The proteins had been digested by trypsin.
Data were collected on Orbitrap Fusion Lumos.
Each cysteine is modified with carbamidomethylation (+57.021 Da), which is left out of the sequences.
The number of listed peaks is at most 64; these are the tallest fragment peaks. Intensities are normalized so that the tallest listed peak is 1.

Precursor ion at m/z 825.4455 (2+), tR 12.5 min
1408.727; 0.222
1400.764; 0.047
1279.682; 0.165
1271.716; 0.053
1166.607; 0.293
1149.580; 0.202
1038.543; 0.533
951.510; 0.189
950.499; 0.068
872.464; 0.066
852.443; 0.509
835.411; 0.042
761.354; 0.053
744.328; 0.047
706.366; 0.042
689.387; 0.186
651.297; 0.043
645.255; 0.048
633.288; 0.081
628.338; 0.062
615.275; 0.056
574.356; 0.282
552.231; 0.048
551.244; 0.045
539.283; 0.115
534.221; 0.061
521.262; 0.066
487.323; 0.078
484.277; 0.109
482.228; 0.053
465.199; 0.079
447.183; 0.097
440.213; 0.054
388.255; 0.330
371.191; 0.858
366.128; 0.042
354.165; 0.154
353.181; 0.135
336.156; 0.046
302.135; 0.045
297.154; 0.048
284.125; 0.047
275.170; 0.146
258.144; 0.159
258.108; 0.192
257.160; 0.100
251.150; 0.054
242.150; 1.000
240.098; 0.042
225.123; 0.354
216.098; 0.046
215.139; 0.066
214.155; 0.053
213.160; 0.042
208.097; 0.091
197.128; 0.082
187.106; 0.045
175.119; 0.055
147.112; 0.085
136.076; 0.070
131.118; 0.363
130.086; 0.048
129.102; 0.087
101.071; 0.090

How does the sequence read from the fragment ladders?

Converting the precursor at m/z 825.4455 (2+) to neutral mass gives 1648.876 Da.

y series, reading in from the C-terminus, initial value water plus a proton (19.018):
y1 147.112: +128.094 = K
y2 275.170: +128.058 = Q
y3 388.255: +113.085 = L/I
y4 487.323: +99.068 = V
y5 574.356: +87.033 = S
y6 689.387: +115.031 = D
y7 852.443: +163.056 = Y
y8 951.510: +99.067 = V
y9 1038.543: +87.033 = S
y10 1166.607: +128.064 = Q
y11 1279.682: +113.075 = L/I
y12 1408.727: +129.045 = E
Beyond the last y ion, up to the whole peptide (MH+): 241.16 = possibly L/I + Q (order not shown)

b series (read from the N-terminus; start 1.007, a proton):
b2 242.150: +241.143 = possibly L/I + Q (order not shown)
b3 371.191: +129.041 = E
b4 484.277: +113.086 = L/I

Putting the steps together: (241.143 Da)ELQSVYDSVLQK. This is not a full sequence. Read L as L or I.

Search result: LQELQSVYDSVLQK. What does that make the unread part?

LQ accounts for the 241.143 gap (calc. 241.143).
The peptide's calculated mass is 1648.867 Da.

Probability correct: 0.90
Ions assigned: y_1 +K 147.112, y_2 +Q 275.170, y_3 +L 388.255, y_4 +V 487.323, y_5 +S 574.356, y_6 +D 689.387, y_7 +Y 852.443, y_8 +V 951.510, y_9 +S 1038.543, y_10 +Q 1166.607, y_11 +L 1279.682, y_12 +E 1408.727, b_2 +LQ 242.150, b_3 +E 371.191, b_4 +L 484.277, y_1-H2O 129.102, y_1-NH3 130.086, y_2-H2O 257.160, y_2-NH3 258.144, y_7-NH3 835.411, y_10-NH3 1149.580, b_2-NH3 225.123, b_3-H2O 353.181, b_3-NH3 354.165, a_2 214.155, SV internal 187.106, VL internal 213.160, QS internal 216.098, QE-H2O internal 240.098, QE internal 258.108, DSV-H2O internal 284.125, DSV internal 302.135, YDS internal 366.128, SVYD internal 465.199, Imm-Q 101.071, Imm-Y 136.076